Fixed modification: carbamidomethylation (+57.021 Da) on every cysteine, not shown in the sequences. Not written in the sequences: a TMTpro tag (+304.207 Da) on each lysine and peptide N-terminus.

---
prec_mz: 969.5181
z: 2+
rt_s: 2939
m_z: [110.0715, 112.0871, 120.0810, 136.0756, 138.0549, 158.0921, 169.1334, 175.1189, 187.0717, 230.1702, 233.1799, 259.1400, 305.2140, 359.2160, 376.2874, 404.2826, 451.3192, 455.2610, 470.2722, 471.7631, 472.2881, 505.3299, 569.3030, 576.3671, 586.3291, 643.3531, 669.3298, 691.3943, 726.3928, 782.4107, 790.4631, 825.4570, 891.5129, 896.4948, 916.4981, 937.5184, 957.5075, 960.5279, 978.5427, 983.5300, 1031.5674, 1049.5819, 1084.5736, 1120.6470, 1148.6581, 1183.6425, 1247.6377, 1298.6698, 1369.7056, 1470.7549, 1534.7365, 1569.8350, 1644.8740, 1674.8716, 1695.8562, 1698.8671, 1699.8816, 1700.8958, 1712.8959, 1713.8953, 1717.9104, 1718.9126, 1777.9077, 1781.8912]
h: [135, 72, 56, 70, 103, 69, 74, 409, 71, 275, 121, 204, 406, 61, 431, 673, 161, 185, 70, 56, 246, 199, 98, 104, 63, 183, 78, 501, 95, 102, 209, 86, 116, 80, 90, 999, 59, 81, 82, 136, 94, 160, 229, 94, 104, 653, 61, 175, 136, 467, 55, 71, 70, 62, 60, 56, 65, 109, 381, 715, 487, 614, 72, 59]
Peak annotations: 175.1189 y1+, 472.2881 y4+, 586.3291 y5+, 643.3531 y6+, 1247.6377 y12+, 404.2826 b1+, 505.3299 b2+, 576.3671 b3+, 691.3943 b4+, 790.4631 b5+, 891.5129 b6+, 978.5427 b7+, 1049.5819 b8+, 1148.6581 b9+, 158.0921 y1-NH3+, 259.1400 y2-NH3+, 455.2610 y4-NH3+, 569.3030 y5-NH3+, 726.3928 y7-CH4SO+, 825.4570 y8-CH4SO+, 896.4948 y9-CH4SO+, 983.5300 y10-CH4SO+, 1084.5736 y11-CH4SO+, 1183.6425 y12-CH4SO+, 1298.6698 y13-CH4SO+, 1369.7056 y14-CH4SO+, 1470.7549 y15-CH4SO+, 1031.5674 b8-H2O+, 376.2874 a1+, 1120.6470 a9+, 937.5184 p-CH4SO++, 112.0871 R-NH3 immonium, 305.2140 intact tag
Proposed sequence: VTADVTSAVM[Oxidation]GNPVTR (firm, 99%)
PTMs: oxidation on M10
Elemental formula: C75[13C]7H141N21[15N]2O28S
Calculated mass: 1937.0213 Da
Intensity explained: 63%
Species: Homo sapiens
Neutral mass: 1937.022 Da
Residues the ladder does not order: P13-T15

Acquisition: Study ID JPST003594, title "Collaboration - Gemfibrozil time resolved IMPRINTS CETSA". The sample was taken from Homo sapiens. Sample details: strain: PC3; fraction: 12. For digestion, trypsin was used. MS instrument: Q Exactive | fragmentation: HCD.